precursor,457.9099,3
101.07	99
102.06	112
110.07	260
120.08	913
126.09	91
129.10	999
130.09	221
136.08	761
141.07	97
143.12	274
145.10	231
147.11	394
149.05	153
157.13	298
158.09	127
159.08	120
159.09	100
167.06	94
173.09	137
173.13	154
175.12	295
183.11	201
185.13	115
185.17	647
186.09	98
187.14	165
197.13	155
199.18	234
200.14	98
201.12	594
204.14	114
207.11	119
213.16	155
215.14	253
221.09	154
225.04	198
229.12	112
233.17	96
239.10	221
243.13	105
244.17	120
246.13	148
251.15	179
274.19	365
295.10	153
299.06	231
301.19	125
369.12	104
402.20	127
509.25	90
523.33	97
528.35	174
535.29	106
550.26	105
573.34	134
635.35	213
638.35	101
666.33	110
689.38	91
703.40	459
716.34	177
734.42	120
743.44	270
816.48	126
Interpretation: DLKFETDFTKK - highly likely
Molecular formula: C63H98N14O20; Explained intensity: 26%; Cleavages seen: 4 of 10; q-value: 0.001
Marked peaks:
101.07	99 = none
102.06	112 = immonium E
110.07	260 = none
120.08	913 = immonium F
126.09	91 = none
129.10	999 = y(1)-H2O
130.09	221 = y(1)-NH3
136.08	761 = none
141.07	97 = none
143.12	274 = none
145.10	231 = none
147.11	394 = y(1)
149.05	153 = none
157.13	298 = none
158.09	127 = none
159.08	120 = none
159.09	100 = none
167.06	94 = none
173.09	137 = none
173.13	154 = none
175.12	295 = none
183.11	201 = none
185.13	115 = none
185.17	647 = none
186.09	98 = none
187.14	165 = none
197.13	155 = none
199.18	234 = none
200.14	98 = none
201.12	594 = a(2)
204.14	114 = none
207.11	119 = none
213.16	155 = none
215.14	253 = none
221.09	154 = none
225.04	198 = none
229.12	112 = b(2)
233.17	96 = none
239.10	221 = none
243.13	105 = none
244.17	120 = none
246.13	148 = none
251.15	179 = none
274.19	365 = none
295.10	153 = none
299.06	231 = none
301.19	125 = none
369.12	104 = none
402.20	127 = none
509.25	90 = none
523.33	97 = y(4)
528.35	174 = none
535.29	106 = none
550.26	105 = none
573.34	134 = none
635.35	213 = none
638.35	101 = y(5)
666.33	110 = none
689.38	91 = none
703.40	459 = none
716.34	177 = none
734.42	120 = none
743.44	270 = none
816.48	126 = none

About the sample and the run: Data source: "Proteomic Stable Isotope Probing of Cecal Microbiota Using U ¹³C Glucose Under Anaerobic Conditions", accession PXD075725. The sample: organism: mouse cecal microbiota; treatment: 100% U-13C glucose labelling; medium: deoxygenated M9 medium with 0.3 g/L sodium thioglycolate; setting: anaerobic incubation. The proteins underwent trypsin digestion. Acquisition: HCD on Orbitrap Fusion Lumos.